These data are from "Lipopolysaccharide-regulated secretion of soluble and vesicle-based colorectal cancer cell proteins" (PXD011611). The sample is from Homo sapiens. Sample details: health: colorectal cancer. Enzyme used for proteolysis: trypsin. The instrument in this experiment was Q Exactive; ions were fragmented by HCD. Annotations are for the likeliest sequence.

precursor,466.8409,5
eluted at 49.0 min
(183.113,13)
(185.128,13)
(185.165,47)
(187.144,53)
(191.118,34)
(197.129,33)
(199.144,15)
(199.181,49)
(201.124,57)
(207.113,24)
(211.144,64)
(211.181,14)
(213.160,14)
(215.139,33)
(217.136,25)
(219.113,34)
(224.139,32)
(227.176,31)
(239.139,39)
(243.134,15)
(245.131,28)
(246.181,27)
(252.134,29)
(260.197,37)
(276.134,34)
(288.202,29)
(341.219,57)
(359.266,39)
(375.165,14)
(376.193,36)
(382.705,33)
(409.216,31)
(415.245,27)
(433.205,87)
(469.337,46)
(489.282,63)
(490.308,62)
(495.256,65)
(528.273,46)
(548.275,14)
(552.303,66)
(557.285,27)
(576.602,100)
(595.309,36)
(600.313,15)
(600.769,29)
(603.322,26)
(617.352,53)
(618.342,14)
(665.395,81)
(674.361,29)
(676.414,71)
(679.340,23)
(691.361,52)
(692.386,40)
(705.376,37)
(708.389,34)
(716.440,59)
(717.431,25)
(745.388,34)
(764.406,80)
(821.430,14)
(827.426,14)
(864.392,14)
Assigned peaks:
m/z 246.181: y2 +VK
m/z 359.266: y3 +L
m/z 490.308: y4 +M
m/z 528.273: b4
m/z 864.392: b15(2+)
m/z 576.602: b15(3+)
m/z 691.361: y12-NH3(2+)
m/z 207.113: a2
Sequence: SFRHPGYSTQTHVNDLMLVK (confidence 90%)
Modifications: none
Molecular formula: C103H160N30O30S
Matched intensity: 15%
Cleavages seen: 5 of 19
Neutral mass: 2329.168 Da
Order taken from the database: S1-H4, P5-D15, V19-K20